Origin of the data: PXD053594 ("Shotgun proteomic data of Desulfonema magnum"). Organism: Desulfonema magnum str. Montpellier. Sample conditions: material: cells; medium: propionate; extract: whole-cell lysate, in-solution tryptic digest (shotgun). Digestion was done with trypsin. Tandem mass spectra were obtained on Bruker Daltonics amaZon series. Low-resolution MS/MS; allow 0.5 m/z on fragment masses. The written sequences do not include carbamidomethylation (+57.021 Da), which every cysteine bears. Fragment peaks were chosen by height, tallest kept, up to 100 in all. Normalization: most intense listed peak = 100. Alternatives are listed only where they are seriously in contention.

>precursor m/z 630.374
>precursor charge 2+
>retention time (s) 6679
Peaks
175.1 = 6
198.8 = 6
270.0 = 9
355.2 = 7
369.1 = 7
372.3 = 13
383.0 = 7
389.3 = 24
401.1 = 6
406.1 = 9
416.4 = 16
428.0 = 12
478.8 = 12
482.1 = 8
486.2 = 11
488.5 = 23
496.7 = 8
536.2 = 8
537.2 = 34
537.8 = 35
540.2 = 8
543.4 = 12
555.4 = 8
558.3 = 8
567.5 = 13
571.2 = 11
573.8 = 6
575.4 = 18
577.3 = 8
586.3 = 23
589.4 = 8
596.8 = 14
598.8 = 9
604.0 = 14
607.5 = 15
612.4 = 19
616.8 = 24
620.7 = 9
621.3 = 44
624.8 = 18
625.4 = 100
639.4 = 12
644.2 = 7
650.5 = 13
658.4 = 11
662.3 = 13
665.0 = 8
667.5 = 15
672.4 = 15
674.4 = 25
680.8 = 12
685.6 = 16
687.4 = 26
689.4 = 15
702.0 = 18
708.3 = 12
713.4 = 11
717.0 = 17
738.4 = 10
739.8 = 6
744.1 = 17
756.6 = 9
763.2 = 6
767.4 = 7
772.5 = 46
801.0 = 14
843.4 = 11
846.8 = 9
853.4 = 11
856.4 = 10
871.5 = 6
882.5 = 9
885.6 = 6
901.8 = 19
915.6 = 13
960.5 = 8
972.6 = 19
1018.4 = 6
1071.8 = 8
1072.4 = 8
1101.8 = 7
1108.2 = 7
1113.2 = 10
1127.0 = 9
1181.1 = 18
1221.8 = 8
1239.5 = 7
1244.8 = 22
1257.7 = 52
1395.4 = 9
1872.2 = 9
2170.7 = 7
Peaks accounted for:
m/z 389.3: y3 +LEK
m/z 488.5: y4 +V
m/z 575.4: y5 +S
m/z 674.4: y6 +V
m/z 972.6: y9 +AQV
m/z 1071.8: y10 +V
m/z 536.2: y10++
m/z 586.3: b6
m/z 685.6: b7 +V
m/z 772.5: b8 +S
m/z 871.5: b9 +V
m/z 372.3: y3-NH3
m/z 667.5: b7-H2O
m/z 853.4: b9-H2O
m/z 558.3: y5-NH3 or a6
m/z 621.3: parent-H2O++
Possible sequences:
1. STVAQVVSVLEK, probability 99%
Molecular formula: C55H98N14O19 | Calculated mass: 1258.7133 Da | Protein's organism: Desulfonema magnum | Order taken from the database: S1-T2, A4-V6, L10-K12